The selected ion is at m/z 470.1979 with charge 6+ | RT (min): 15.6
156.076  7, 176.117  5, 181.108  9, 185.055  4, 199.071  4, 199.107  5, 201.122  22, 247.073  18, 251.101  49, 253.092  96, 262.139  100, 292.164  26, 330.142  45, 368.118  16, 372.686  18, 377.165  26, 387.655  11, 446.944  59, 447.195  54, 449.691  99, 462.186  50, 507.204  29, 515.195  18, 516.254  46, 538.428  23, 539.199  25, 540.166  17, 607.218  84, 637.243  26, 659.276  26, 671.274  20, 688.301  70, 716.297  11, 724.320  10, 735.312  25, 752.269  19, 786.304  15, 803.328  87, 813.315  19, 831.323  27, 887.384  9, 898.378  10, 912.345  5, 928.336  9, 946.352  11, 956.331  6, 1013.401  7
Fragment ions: no assignments
Rank 1: no reliable match

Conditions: The proteins were cleaved with trypsin. The peptide ions were fragmented by HCD; the mass spectrometer was Orbitrap Fusion Lumos.